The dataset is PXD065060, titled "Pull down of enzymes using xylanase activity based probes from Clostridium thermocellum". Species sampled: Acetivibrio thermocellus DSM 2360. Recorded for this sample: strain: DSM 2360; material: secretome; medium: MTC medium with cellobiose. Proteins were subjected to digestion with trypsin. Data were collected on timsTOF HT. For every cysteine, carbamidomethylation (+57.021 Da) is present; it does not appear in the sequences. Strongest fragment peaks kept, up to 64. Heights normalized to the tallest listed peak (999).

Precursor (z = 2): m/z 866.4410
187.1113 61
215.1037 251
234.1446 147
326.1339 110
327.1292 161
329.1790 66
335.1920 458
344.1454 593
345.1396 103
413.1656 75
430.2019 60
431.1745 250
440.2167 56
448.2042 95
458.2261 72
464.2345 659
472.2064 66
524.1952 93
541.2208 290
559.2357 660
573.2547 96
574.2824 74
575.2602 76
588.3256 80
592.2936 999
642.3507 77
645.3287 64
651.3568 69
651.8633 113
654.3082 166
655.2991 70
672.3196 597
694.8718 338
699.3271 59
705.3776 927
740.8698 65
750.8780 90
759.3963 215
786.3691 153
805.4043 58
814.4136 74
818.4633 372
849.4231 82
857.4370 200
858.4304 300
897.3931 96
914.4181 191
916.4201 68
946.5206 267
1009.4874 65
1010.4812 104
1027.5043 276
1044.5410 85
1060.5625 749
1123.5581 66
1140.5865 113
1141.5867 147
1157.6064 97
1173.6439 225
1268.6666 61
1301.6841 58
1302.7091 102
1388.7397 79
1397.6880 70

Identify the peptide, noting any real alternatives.
DVESQINQILQETSK
Confidence: 99%

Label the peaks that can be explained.
y2 at 234.1446; y3 at 335.1920; y4 at 464.2345; y5 at 592.2936; y6 at 705.3776; y7 at 818.4633; y8 at 946.5206; y9 at 1060.5625; y10 at 1173.6439; y11++ at 651.3568; y12 at 1388.7397; y12++ at 694.8718; y13++ at 759.3963; b2 at 215.1037; b3 at 344.1454; b4 at 431.1745; b5 at 559.2357; b6 at 672.3196; b7 at 786.3691; b8 at 914.4181; b9 at 1027.5043; b10 at 1140.5865; b12 at 1397.6880; y5-H2O at 574.2824; y11-H2O++ at 642.3507; y13-NH3++ at 750.8780; b3-H2O at 326.1339; b4-H2O at 413.1656; b5-H2O at 541.2208; b6-H2O at 654.3082; b6-NH3 at 655.2991; b8-NH3 at 897.3931; b9-H2O at 1009.4874; b9-NH3 at 1010.4812; b10-NH3 at 1123.5581; precursor-H2O++ at 857.4370; int. ESQ-H2O at 327.1292; int. SQI at 329.1790; int. ESQ at 345.1396; int. ESQI at 458.2261; b10 iso1 at 1141.5867

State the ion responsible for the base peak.
At m/z 592.2936 the ion is y5, which denotes the last 5 residues (QETSK), charge 1+.

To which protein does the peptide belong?
Extracellular solute-binding protein family 1 (Cthe_1020, A3DE73), residues 445 to 459.